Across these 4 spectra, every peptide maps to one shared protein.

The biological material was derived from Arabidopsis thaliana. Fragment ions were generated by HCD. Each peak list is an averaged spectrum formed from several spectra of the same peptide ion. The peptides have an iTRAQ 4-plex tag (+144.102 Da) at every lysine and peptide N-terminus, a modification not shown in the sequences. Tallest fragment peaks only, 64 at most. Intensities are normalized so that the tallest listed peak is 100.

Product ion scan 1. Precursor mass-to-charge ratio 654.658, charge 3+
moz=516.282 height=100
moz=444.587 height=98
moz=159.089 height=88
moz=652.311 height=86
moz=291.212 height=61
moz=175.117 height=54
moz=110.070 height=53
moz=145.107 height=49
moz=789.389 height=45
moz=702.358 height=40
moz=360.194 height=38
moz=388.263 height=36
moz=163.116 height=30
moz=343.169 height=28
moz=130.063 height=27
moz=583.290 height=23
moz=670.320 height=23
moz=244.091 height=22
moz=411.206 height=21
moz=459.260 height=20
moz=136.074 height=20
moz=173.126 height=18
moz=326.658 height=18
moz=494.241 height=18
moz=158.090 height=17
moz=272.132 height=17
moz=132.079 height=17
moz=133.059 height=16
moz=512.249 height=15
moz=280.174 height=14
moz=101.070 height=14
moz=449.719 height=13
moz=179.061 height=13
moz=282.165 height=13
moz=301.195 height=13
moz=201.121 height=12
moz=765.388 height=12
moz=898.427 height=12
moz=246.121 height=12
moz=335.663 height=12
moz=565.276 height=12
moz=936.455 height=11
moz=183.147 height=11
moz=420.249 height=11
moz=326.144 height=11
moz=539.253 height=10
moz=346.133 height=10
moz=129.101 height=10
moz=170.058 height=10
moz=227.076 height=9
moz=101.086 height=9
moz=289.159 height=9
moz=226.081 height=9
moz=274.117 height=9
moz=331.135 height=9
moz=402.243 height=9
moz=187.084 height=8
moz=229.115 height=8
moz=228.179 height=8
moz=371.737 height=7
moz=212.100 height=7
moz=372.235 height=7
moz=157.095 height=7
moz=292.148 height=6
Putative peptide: HETASIDQFSWGVANR
Confidence: confident
Marked peaks:
101.070,immonium Q
110.070,immonium H
129.101,int(GV-CO)
145.107,tag ion
157.095,int(GV)
158.090,y1-NH3
159.089,immonium W
173.126,int(SI-CO)
175.117,y1
201.121,int(SI)
229.115,int(ID)
244.091,int(DQ)
246.121,int(SW-CO)
272.132,y2-NH3
274.117,int(SW)
282.165,b1
289.159,y2
292.148,b4 2+
326.658,b5-H2O 2+
331.135,int(SWG)
335.663,b5 2+
343.169,y3-NH3
360.194,y3
411.206,b2
449.719,b7 2+
459.260,y4
494.241,b3-H2O
512.249,b3
516.282,y5
565.276,b4-H2O
583.290,b4
652.311,b5-H2O
670.320,b5
702.358,y6
765.388,b6-H2O
789.389,y7
898.427,b7
936.455,y8

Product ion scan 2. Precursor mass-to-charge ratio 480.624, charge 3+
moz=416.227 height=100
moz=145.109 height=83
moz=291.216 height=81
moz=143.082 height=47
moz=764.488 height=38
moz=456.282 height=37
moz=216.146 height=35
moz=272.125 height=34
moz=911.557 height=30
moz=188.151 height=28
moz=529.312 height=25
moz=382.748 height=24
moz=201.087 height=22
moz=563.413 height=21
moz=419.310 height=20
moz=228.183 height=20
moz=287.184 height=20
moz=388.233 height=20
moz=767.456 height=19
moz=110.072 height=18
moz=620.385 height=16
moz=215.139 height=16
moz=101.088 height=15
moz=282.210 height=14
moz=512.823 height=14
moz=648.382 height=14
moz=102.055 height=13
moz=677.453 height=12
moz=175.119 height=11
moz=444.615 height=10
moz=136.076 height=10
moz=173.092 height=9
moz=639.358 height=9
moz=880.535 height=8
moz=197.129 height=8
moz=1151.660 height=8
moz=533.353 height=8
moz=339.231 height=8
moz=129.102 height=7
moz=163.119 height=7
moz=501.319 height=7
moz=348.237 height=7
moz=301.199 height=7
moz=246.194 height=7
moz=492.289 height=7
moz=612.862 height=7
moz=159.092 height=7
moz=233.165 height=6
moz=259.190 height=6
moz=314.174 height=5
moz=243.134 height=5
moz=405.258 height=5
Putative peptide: AAEIFSNKK
Confidence: confident
Marked peaks:
102.055,immonium E
145.109,tag ion
173.092,int(AE-CO)
188.151,a1
201.087,int(AE)
215.139,int(EI-CO)
216.146,b1
243.134,int(EI)
259.190,a2
282.210,y2 2+
287.184,b2
291.216,y1
314.174,int(AEI)
339.231,y3 2+
382.748,y4 2+
388.233,a3
416.227,b3
456.282,y5 2+
501.319,a4
512.823,y6 2+
529.312,b4
563.413,y2
612.862,y8 2+
677.453,y3
764.488,y4
911.557,y5

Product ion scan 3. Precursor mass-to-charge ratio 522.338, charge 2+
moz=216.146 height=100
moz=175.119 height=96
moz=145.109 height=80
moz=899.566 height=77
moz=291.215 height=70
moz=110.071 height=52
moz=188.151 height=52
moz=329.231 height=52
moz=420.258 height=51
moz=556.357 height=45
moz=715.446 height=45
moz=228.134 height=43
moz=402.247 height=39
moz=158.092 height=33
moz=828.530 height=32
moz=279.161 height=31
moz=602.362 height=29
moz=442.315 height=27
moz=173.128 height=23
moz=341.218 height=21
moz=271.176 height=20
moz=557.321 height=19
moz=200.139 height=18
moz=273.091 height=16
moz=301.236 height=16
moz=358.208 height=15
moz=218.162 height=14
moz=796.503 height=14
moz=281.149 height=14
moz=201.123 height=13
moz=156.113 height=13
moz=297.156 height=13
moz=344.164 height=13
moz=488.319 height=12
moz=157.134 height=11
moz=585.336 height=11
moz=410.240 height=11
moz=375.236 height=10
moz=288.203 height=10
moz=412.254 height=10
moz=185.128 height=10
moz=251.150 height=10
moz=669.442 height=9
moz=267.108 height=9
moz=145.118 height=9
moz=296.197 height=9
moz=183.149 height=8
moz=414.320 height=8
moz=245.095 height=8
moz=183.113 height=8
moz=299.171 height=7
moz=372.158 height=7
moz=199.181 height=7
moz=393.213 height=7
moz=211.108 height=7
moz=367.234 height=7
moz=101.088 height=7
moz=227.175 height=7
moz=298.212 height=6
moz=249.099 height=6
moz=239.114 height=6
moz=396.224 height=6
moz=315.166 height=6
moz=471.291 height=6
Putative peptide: AILNLSLR
Confidence: confident
Marked peaks:
145.109,tag ion
158.092,y1-NH3
173.128,int(LS-CO)
175.119,y1
183.113,int(LS-H2O)
188.151,a1
199.181,int(IL-CO)
200.139,int(LN-CO)
201.123,int(LS)
216.146,b1
227.175,int(IL)
228.134,int(LN)
271.176,y2-NH3
288.203,y2
297.156,int(NLS-H2O)
301.236,a2
315.166,int(NLS)
329.231,b2
341.218,int(ILN)
358.208,y3-NH3
375.236,y3
414.320,a3
442.315,b3
471.291,y4-NH3
488.319,y4
556.357,b4
585.336,y5-NH3
602.362,y5
669.442,b5
715.446,y6
828.530,y7

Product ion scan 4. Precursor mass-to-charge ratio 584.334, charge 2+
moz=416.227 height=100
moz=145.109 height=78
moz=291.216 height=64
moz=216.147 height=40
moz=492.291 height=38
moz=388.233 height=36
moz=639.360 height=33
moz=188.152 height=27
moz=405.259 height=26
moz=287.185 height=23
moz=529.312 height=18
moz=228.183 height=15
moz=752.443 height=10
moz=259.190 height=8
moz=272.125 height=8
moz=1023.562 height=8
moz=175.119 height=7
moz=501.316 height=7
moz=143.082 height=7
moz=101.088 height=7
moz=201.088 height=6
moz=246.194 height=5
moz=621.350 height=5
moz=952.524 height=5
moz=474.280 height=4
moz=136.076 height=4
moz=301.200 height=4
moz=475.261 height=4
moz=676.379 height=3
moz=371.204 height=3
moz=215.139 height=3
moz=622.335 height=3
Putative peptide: AAEIFSNK
Confidence: confident
Marked peaks:
145.109,tag ion
188.152,a1
201.088,int(AE)
216.147,b1
259.190,a2
287.185,b2
291.216,y1
388.233,a3
405.259,y2
416.227,b3
474.280,y3-H2O
475.261,y3-NH3
492.291,y3
501.316,a4
529.312,b4
621.350,y4-H2O
622.335,y4-NH3
639.360,y4
676.379,b5
752.443,y5
952.524,y7

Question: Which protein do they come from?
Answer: Glutamine synthetase, chloroplastic/mitochondrial (GLN2, Q43127).

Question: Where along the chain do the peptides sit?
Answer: AAEIFSNK (168-175), AAEIFSNKK (168-176), AILNLSLR (327-334), HETASIDQFSWGVANR (354-369).

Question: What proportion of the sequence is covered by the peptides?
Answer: 33 of 430 amino acid residues (8%).